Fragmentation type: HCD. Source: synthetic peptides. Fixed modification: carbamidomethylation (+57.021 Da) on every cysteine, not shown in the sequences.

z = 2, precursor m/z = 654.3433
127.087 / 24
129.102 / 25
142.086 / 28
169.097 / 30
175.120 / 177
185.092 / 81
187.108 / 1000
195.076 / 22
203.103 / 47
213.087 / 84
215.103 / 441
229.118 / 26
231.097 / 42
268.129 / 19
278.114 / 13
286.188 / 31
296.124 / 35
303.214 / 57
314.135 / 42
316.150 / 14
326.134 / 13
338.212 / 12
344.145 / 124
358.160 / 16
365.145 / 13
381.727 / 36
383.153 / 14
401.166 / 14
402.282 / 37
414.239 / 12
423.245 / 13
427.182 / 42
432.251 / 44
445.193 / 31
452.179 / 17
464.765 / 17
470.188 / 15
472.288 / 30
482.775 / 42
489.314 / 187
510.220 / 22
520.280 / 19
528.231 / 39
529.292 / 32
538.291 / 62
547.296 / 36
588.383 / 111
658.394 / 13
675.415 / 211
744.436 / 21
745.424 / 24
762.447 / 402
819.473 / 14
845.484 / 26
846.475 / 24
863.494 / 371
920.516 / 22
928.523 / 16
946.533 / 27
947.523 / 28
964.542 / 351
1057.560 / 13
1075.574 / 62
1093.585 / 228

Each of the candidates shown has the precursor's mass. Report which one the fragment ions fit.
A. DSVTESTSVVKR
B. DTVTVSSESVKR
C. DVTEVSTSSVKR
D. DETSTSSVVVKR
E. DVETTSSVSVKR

E.

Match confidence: very high
Interpreted peaks:
mz,ion
187.108,a2
215.103,b2
762.447,y7
863.494,y8
964.542,y9
1093.585,y10
675.415,y6
489.314,y4
175.120,y1
344.145,b3
588.383,y5
213.087,int ET-H2O
185.092,int TT-H2O
1075.574,y10-H2O
538.291,y10-H2O++
303.214,y2
203.103,int TT
432.251,y8++
427.182,b4-H2O
231.097,int ET
482.775,y9++
528.231,b5-H2O
402.282,y3
547.296,y10++
381.727,y7++
286.188,y2-NH3
445.193,b4
472.288,y4-NH3
947.523,y9-NH3
946.533,y9-H2O
845.484,y8-H2O
229.118,int VE
745.424,y7-NH3
846.475,y8-NH3
744.436,y7-H2O
316.150,a3
326.134,b3-H2O
423.245,y8-H2O++
658.394,y6-NH3
338.212,y6++